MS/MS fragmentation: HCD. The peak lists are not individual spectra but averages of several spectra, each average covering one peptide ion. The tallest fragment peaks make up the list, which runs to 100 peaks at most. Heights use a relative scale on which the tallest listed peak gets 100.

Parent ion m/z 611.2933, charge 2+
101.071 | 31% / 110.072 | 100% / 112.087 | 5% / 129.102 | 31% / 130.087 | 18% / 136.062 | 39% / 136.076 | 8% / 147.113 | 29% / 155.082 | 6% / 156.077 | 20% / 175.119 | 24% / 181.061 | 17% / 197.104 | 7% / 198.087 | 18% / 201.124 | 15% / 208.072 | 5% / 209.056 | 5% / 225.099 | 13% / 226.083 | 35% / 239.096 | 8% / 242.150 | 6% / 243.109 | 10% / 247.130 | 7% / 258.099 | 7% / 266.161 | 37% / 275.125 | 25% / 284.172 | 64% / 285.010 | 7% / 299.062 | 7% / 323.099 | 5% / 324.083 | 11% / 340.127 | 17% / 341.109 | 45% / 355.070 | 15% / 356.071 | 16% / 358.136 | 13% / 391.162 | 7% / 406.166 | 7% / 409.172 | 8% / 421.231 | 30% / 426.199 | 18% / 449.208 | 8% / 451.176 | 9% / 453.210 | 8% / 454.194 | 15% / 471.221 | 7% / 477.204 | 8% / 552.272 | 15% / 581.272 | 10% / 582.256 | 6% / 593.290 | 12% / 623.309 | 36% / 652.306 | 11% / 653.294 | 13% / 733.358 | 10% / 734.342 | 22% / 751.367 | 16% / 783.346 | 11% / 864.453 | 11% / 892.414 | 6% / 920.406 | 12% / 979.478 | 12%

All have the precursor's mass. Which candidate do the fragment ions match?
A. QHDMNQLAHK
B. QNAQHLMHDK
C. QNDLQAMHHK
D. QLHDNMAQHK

C
Count the b and y ions that match: 3 for A, 3 for B, 11 for C and 3 for D.

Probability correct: 99%
Interpreted peaks: 101.07 [a1], 110.07 [immonium H], 129.10 [y1-H2O], 130.09 [y1-NH3], 147.11 [y1], 225.10 [b2-H2O], 226.08 [b2-NH3], 242.15 [LQ internal], 243.11 [b2], 247.13 [HH-CO internal], 266.16 [y2-H2O], 275.13 [HH internal], 284.17 [y2], 340.13 [b3-H2O], 341.11 [b3-NH3], 358.14 [b3], 406.17 [MHH internal], 421.23 [y3], 453.21 [b4-H2O], 454.19 [b4-NH3], 471.22 [b4], 477.20 [AMHH internal], 552.27 [y4], 581.27 [b5-H2O], 582.26 [b5-NH3], 623.31 [y5], 652.31 [b6-H2O], 653.29 [b6-NH3], 734.34 [y6-NH3], 751.37 [y6], 783.35 [b7-H2O], 864.45 [y7], 920.41 [b8-H2O], 979.48 [y8]